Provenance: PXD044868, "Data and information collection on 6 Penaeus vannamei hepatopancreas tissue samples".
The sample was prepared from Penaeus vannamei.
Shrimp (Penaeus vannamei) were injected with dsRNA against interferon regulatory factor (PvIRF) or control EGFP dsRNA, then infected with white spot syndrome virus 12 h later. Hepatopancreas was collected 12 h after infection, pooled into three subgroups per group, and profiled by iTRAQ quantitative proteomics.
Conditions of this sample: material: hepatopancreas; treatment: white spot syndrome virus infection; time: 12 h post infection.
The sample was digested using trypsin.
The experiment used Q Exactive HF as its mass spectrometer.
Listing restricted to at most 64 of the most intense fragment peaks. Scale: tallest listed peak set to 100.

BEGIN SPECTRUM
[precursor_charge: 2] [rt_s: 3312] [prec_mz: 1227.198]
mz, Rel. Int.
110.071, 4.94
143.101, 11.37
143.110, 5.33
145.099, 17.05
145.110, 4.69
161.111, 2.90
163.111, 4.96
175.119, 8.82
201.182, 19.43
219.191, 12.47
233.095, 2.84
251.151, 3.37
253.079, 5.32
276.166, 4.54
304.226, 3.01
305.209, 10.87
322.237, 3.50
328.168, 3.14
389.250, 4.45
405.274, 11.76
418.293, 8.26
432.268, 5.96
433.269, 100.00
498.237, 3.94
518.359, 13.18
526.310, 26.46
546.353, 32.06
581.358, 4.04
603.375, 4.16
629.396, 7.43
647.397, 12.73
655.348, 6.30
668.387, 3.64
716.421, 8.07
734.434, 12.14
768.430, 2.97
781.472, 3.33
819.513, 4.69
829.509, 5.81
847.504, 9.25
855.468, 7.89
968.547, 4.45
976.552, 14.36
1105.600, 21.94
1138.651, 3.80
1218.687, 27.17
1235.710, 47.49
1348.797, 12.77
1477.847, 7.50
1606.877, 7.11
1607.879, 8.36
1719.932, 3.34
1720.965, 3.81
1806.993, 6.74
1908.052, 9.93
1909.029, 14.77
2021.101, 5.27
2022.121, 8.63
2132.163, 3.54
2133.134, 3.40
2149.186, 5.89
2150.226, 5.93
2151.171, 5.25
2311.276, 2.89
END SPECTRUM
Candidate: [iTRAQ8plex]-QITSLEELPGLLSLEHITR (very strong)
PTMs: an iTRAQ 8-plex tag on the N-terminus
Calculated mass: 2452.3844 Da
Explained intensity: 73%
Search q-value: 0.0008
Measured neutral mass: 2452.381 Da
Peak identities: 433.269 = b1, 1235.710 = y11, 546.353 = b2, 1218.687 = b8, 526.310 = y4, 1105.600 = b7, 976.552 = b6, 518.359 = a2, 1348.797 = y12, 647.397 = b3, 734.434 = b4, 405.274 = a1, 305.209 = tag ion, 1908.052 = y17, 847.504 = b5, 175.119 = y1, 2022.121 = y18 isotope, 1607.879 = y14 isotope, 716.421 = b4-H2O, 855.468 = y7, 1477.847 = y13, 629.396 = b3-H2O, 1606.877 = y14, 1806.993 = y16, 655.348 = y5, 829.509 = b5-H2O, 2021.101 = y18, 110.071 = immonium H, 276.166 = y2, 389.250 = y3, 968.547 = y8, 1138.651 = y10, 251.151 = internal HI, 1719.932 = y15, 768.430 = y6